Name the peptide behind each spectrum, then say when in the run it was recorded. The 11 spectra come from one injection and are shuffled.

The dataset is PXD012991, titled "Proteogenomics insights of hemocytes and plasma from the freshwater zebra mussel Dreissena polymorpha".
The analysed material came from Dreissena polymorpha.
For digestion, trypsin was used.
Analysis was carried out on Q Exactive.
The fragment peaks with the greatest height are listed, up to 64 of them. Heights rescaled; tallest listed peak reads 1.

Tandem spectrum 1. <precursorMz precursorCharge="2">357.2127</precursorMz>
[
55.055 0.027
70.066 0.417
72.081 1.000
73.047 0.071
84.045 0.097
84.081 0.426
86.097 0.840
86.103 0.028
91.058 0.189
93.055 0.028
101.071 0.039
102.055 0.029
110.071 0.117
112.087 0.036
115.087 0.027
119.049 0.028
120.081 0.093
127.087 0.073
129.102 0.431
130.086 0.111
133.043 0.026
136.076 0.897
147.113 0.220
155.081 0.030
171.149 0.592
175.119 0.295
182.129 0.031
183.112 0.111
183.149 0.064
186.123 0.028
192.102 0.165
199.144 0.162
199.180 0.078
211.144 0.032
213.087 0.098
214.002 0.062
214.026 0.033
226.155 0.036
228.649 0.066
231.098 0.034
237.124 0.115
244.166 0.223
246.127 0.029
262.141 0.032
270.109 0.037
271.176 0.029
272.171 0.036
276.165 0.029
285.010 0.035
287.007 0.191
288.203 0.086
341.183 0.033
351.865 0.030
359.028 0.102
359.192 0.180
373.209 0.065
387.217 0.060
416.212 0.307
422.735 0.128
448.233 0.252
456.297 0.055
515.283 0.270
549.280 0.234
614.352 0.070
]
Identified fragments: y1 +K 147.113, y2 +D 262.141, y3 +P 359.192, y4 +G 416.212, y5 +V 515.283, y6 +V 614.352, b2 +VV 199.144, y1-18 129.102, y1-17 130.086, y3-18 341.183, a2 171.149, int(GPD) 270.109, P immonium 70.066, V immonium 72.081, K-17 immonium 84.081
What it could be:
1) VVVGPDK - 99%
tR = 19.4 min

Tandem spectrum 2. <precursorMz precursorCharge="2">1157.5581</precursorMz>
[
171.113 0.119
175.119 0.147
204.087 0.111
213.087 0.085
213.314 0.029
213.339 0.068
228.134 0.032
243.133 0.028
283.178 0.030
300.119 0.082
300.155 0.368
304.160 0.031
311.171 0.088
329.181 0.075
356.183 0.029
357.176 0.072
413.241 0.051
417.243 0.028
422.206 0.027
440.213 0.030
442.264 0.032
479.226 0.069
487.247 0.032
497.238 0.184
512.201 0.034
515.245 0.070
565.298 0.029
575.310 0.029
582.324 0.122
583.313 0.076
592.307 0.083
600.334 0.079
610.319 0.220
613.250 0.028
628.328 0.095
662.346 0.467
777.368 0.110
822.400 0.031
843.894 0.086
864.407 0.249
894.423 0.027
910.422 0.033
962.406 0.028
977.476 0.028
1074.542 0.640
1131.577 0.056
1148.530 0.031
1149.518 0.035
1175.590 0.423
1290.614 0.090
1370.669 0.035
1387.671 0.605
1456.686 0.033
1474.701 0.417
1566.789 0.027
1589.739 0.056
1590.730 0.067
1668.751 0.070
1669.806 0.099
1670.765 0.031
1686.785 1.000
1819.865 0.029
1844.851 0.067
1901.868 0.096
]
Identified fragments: y1 +R 175.119, y2 +E 304.160, y3 +L 417.243, y5 +GT 575.310, y6 +S 662.346, y7 +D 777.368, y8 +S 864.407, y9 +I 977.476, y10 +P 1074.542, y11 +T 1175.590, y12 +D 1290.614, y13 +P 1387.671, y14 +S 1474.701, y15 +D 1589.739, y16 +P 1686.785, y16^2 843.894, y17^2 +T 894.423, y18 +G 1844.851, y19 +G 1901.868, b2 +IG 171.113, b3 +E 300.155, b4 +L 413.241, b7 +GGT 628.328, y14-18 1456.686, y16-18 1668.751, b7-18 610.319, b9-18 822.400, a7 600.334, int(PD) 213.087, int(LGG) 228.134, int(EL) 243.133, int(PDS) 300.119, int(LGGT) 329.181, int(GELG) 357.176, int(PDSPD) 512.201, int(PDSPDT) 613.250, y15 iso1 1590.730
What it could be:
1) IGELGGTPDSPDTPISDSGTLER - 99%
tR = 61.8 min

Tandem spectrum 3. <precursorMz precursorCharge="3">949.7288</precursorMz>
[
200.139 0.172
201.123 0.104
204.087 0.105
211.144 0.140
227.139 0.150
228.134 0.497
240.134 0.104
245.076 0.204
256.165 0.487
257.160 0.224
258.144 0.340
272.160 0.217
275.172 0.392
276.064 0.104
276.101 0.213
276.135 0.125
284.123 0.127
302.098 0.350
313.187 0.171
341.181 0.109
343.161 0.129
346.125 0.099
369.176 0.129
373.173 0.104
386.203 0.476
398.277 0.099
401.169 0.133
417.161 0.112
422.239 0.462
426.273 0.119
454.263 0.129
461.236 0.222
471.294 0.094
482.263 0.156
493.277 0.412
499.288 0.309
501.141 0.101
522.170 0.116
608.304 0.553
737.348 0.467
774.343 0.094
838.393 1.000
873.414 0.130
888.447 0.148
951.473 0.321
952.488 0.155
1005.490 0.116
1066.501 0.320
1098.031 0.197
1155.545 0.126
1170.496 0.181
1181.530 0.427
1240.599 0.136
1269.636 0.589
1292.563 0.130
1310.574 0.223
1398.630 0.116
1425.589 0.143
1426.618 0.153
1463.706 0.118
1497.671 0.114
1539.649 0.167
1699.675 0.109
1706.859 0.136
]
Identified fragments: y2 +QK 275.172, y3 +F 422.239, y4 +A 493.277, y5 +D 608.304, y6 +E 737.348, y6^2 369.176, y7 +T 838.393, y8 +L 951.473, y9 +D 1066.501, y10 +D 1181.530, y11 +E 1310.574, y12 +D 1425.589, y13 +N 1539.649, y14 +C[Carbamidomethyl] 1699.675, b3 +SAL 272.160, b4 +N 386.203, b5 +I 499.288, b7 +DC[Carbamidomethyl] 774.343, b8 +V 873.414, y2-18 257.160, y2-17 258.144, y11-18 1292.563, b5-17 482.263, a5 471.294, int(LN-28) 200.139, int(LN) 228.134, int(DE) 245.076, int(DC[Carbamidomethyl]) 276.064, int(M[Oxidation]Q) 276.101, int(FQ) 276.135, int(NID) 343.161, int(TED) 346.125, int(TEDA) 417.161, int(DC[Carbamidomethyl]VM[Oxidation]) 522.170
What it could be:
1) SALNIDC[Carbamidomethyl]VM[Oxidation]QC[Carbamidomethyl]NDEDDLTEDAFQK - 99%
Probably co-isolated: AAIIGLDGGASWTTAGHPNGIALQDGEGAK/3 at m/z 950.15, with b3 256.165, b5 426.273, y5 461.236, y9 888.447, y13 1269.636
tR = 69.4 min

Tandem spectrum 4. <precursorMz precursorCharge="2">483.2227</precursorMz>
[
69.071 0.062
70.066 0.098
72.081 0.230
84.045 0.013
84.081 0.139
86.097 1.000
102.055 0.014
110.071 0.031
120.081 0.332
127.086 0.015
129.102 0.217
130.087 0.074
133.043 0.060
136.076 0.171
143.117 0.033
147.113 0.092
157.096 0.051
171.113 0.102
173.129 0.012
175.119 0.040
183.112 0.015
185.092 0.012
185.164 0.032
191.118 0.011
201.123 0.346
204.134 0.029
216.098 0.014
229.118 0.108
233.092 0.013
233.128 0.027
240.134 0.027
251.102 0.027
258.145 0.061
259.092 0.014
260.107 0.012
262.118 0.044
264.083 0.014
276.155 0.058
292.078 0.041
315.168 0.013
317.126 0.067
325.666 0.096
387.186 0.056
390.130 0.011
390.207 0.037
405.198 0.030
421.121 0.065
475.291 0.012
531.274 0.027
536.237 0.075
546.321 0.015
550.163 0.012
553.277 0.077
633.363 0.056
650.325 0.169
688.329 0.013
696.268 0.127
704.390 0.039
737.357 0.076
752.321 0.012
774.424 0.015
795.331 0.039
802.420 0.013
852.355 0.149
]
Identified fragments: y1 +K 147.113, y2 +E 276.155, y3 +E 405.198, y4 +M 536.237, y5 +C[Carbamidomethyl] 696.268, y6 +V 795.331, y7 +G 852.355, b2 +IG 171.113, y1-18 129.102, y1-17 130.087, y2-18 258.145, y3-18 387.186, y4-17^2 260.107, a2 143.117, int(GV) 157.096, int(EE) 259.092, int(C[Carbamidomethyl]M-28) 264.083, int(C[Carbamidomethyl]M) 292.078, int(GVC[Carbamidomethyl]) 317.126, int(MEE) 390.130, int(C[Carbamidomethyl]ME) 421.121, int(C[Carbamidomethyl]MEE) 550.163, V immonium 72.081, E-18 immonium 84.045, K-17 immonium 84.081, L/I immonium 86.097, E immonium 102.055, C(cam) immonium 133.043
What it could be:
1) IGVC[Carbamidomethyl]MEEK - 90%
tR = 33.6 min

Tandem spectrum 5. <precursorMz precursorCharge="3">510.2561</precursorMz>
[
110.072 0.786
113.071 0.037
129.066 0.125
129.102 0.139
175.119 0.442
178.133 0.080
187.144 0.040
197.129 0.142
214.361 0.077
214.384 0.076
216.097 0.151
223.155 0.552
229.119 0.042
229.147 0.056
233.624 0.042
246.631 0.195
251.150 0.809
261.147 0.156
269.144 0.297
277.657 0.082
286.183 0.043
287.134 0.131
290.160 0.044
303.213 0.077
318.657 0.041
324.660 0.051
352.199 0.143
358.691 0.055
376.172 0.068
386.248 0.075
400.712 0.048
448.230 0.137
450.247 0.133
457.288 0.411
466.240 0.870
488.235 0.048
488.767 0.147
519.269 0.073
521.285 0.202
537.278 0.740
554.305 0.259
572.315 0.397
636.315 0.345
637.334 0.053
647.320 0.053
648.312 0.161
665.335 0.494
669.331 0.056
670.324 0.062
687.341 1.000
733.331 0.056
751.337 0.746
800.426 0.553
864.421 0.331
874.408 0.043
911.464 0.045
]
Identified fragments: y1 +R 175.119, y2 +K 303.213, y3 +M[Oxidation] 450.247, y4 +A 521.285, y4^2 261.147, y5 +D 636.315, y5^2 318.657, y6 +D 751.337, y6^2 376.172, y7 +I 864.421, b2 +HL 251.150, b3 +T 352.199, b4 +N 466.240, b4^2 233.624, b5 +A 537.278, b5^2 269.144, b6 +Q 665.335, y2-17 286.183, y3-64 386.248, y4-64 457.288, y4-64^2 229.147, y5-64 572.315, y6-18 733.331, y7-64 800.426, y8-17^2 488.235, y12-18^2 687.341, b4-18 448.230, b5-18 519.269, b6-18 647.320, b6-17 648.312, b6-17^2 324.660, a2 223.155, int(TN) 216.097, int(ID) 229.119, int(TNA) 287.134, H immonium 110.072
What it could be:
1) HLTNAQIDDAM[Oxidation]KR - 99%
tR = 18.4 min

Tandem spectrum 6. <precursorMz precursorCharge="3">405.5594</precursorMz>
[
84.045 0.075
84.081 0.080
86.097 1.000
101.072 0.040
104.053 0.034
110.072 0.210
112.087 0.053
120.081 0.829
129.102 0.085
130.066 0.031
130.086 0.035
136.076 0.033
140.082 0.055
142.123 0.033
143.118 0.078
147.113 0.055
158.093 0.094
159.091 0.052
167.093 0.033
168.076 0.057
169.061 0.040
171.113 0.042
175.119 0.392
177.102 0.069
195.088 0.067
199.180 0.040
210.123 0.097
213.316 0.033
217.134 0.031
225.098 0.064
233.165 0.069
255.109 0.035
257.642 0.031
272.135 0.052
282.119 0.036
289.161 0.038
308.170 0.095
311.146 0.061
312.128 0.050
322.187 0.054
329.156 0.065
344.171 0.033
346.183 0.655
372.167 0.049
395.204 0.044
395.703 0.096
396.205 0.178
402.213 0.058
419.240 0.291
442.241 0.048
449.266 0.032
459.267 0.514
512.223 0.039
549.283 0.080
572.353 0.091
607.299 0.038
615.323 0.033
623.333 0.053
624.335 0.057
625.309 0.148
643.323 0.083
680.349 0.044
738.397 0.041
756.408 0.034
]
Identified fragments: y1 +R 175.119, y2 +N 289.161, y3 +G 346.183, y4 +L 459.267, y5 +L 572.353, b2 +LG 171.113, b3 +H 308.170, b4 +S 395.204, b6 +FT 643.323, b7 +L 756.408, y1-17 158.093, y2-17 272.135, y3-17 329.156, y4-17 442.241, b6-18 625.309, b7-18 738.397, a2 143.118, a6 615.323, int(GH-28) 167.093, int(GH) 195.088, int(HS) 225.098, int(GHS) 282.119, int(HSF) 372.167, L/I immonium 86.097, H immonium 110.072, R-17 immonium 112.087, F immonium 120.081
What it could be:
1) LGHSFTLLGNR - 99%
tR = 46.7 min

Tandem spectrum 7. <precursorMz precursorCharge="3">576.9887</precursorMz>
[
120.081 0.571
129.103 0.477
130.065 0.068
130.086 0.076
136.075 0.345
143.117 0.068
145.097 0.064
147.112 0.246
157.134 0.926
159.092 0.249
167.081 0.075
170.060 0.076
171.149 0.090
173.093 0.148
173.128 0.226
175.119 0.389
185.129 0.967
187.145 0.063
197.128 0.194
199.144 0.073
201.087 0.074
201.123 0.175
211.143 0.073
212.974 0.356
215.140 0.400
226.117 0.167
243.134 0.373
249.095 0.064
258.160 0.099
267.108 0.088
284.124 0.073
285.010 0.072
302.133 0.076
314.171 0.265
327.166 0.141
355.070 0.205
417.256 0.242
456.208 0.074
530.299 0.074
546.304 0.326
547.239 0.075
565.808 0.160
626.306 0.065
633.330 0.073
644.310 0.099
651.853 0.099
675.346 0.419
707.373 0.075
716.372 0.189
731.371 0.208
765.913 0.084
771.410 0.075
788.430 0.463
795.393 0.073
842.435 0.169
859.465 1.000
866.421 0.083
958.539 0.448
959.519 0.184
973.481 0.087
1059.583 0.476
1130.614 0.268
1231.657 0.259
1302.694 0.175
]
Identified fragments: y1 +K 147.112, y4 +GGR 417.256, y5 +E 546.304, y6 +E 675.346, y7 +L 788.430, y8 +A 859.465, y9 +V 958.539, y10 +T 1059.583, y10^2 530.299, y11 +A 1130.614, y11^2 565.808, y12 +T 1231.657, y13 +A 1302.694, y13^2 651.853, y14^2 +E 716.372, b2 +IA 185.129, b8 771.410, y1-18 129.103, y1-17 130.086, y8-17 842.435, y14-18^2 707.373, a2 157.134, int(AT-28) 145.097, int(AT) 173.093, int(TV-28) 173.128, int(EA) 201.087, int(TV) 201.123, int(LE-28) 215.140, int(LE) 243.134, int(EAT-18) 284.124, int(EAT) 302.133, int(ALE) 314.171
What it could be:
1) IALEATATVALEEGGRK - 99%
tR = 55.8 min

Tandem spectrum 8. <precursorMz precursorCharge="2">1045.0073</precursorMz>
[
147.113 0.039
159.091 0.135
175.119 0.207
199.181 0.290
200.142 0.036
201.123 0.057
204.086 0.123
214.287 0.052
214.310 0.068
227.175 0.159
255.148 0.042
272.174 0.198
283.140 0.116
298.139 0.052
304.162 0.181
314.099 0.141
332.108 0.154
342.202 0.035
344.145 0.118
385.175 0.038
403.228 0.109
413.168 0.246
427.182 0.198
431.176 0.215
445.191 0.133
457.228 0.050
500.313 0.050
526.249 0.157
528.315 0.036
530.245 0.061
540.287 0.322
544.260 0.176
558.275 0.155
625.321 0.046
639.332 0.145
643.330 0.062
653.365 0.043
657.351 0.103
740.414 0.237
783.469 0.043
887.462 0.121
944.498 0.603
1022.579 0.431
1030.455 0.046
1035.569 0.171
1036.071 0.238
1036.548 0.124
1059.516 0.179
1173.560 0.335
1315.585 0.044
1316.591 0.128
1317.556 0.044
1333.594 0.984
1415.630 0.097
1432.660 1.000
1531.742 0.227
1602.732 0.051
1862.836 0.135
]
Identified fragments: y1 +R 175.119, y2 +E 304.162, y3 +V 403.228, y4 +H 540.287, y5 +L 653.365, y6 +S 740.414, y7 +F 887.462, y8 +G 944.498, y9 +D 1059.516, y10 +N 1173.560, y11 +C[Carbamidomethyl] 1333.594, y12 +V 1432.660, y13 +V 1531.742, y16 +DDT 1862.836, b2 +II 227.175, b3 +D 342.202, b4 +D 457.228, b5 +T 558.275, b6 +V 657.351, y11-18 1315.585, y12-17 1415.630, b6-18 639.332, a2 199.181, int(TV) 201.123, int(DDT-18) 314.099, int(DDT) 332.108, int(IDD) 344.145, int(DDTV) 431.176, int(IDDT) 445.191
What it could be:
1) IIDDTVVC[Carbamidomethyl]NDGFSLHVER - 99%
tR = 63.2 min

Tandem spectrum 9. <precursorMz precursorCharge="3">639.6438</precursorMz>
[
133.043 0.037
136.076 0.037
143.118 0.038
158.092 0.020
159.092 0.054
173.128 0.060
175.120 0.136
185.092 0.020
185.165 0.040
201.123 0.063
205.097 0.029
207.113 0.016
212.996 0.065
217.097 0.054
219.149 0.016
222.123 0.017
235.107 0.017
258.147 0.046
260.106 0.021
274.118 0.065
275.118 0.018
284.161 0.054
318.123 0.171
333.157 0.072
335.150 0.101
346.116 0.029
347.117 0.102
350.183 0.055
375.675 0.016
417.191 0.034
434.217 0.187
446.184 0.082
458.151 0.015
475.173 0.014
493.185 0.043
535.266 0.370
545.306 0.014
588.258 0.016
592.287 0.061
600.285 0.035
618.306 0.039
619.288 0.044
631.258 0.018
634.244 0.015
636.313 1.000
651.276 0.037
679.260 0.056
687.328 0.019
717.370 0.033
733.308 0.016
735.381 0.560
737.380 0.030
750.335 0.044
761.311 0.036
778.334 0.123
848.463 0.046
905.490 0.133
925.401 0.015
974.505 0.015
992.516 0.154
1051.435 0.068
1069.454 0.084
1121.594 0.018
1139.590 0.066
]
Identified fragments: y1 +R 175.120, y2 +C[Carbamidomethyl] 335.150, y3 +V 434.217, y4 +T 535.266, y5 +T 636.313, y6 +V 735.381, y7 +L 848.463, y8 +G 905.490, y9 +S 992.516, y10 +F 1139.590, b2 +FG 205.097, b3 +Q 333.157, b4 +C[Carbamidomethyl] 493.185, b5 +W 679.260, b6 +V 778.334, b7 +F 925.401, b9 +SG 1069.454, y1-17 158.092, y2-17 318.123, y3-17 417.191, y5-18 618.306, y5-17 619.288, y6-18 717.370, y9-18 974.505, b4-18 475.173, b6-17 761.311, b9-18 1051.435, a6 750.335, int(VT-28) 173.128, int(VT) 201.123, int(FS-28) 207.113, int(FS-18) 217.097, int(FS) 235.107, int(SGL) 258.147, int(VC[Carbamidomethyl]) 260.106, int(GQC[Carbamidomethyl]) 346.116, int(C[Carbamidomethyl]W) 347.117, int(C[Carbamidomethyl]WV) 446.184, C(cam) immonium 133.043, W immonium 159.092
What it could be:
1) FGQC[Carbamidomethyl]WVFSGLVTTVC[Carbamidomethyl]R - 99%
tR = 81.7 min

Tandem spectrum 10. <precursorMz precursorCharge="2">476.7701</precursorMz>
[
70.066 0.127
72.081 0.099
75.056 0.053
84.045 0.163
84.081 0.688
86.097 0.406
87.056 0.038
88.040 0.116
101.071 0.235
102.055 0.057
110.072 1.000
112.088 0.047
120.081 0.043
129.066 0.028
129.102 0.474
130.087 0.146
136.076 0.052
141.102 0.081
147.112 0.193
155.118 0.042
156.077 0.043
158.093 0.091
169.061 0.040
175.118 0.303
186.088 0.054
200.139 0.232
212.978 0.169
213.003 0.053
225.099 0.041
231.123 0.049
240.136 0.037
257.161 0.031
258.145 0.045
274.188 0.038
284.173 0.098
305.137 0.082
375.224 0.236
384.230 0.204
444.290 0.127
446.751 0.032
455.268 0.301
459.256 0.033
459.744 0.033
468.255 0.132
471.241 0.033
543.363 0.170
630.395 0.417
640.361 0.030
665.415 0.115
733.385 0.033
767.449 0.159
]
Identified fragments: y1 +R 175.118, y2 +V 274.188, y4 +AV 444.290, y5 +V 543.363, y6 +S 630.395, y7 +H 767.449, y7^2 384.230, b2 +GQ 186.088, y2-17 257.161, y7-18^2 375.224, b2-17 169.061, b3-18 305.137, a2 158.093, p-17^2 468.255, int(HS) 225.099, int(SVA-18) 240.136, int(SVA) 258.145, V immonium 72.081, Q-17 immonium 84.045, Q immonium 101.071, H immonium 110.072, R-17 immonium 112.088
What it could be:
1) GQHSVAVVR - 99%
tR = 14.9 min

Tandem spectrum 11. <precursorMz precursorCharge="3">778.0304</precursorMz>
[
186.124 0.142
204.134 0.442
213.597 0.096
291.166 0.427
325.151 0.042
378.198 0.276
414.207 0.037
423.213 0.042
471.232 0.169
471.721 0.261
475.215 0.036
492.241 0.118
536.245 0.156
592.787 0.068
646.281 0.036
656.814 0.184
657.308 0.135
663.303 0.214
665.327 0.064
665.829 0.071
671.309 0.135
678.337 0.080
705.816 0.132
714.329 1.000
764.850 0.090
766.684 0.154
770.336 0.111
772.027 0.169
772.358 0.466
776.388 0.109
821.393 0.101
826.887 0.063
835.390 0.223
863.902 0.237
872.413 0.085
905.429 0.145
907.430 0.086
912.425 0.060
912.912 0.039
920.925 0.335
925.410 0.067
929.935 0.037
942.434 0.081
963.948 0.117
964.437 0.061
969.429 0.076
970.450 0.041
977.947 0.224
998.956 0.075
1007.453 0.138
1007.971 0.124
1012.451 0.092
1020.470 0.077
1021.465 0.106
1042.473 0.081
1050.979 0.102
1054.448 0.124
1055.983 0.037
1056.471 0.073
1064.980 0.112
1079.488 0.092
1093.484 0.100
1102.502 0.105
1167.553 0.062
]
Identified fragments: y2 +GK 204.134, y3 +S 291.166, y4 +S 378.198, y5 +N 492.241, y7 +GN 663.303, y8 +I 776.388, y9 +E 905.429, y10 +D 1020.470, b4 471.232, b6 +AE 671.309, b7^2 +R 414.207, b8 +D 942.434, b8^2 471.721, b9^2 +E 536.245, b10^2 +L 592.787, b11^2 +Q 656.814, b12^2 +D 714.329, b14^2 +EI 835.390, b15^2 +G 863.902, b16^2 +N 920.925, b17^2 +N 977.947, b18^2 +S 1021.465, b19^2 +S 1064.980, b20^2 +G 1093.484, y2-18 186.124, y5-17 475.215, y7-17 646.281, y20-18^2 1079.488, b8-17 925.410, b9-17 1054.448, b12-17^2 705.816, b13-17^2 770.336, b14-17^2 826.887, b17-17^2 969.429, b18-18^2 1012.451, b19-18^2 1055.983, b19-17^2 1056.471, p-18^3 772.027, p-17^3 772.358
What it could be:
1) RNAEAERDELQDEIGNNSSGK - 99%
tR = 31.9 min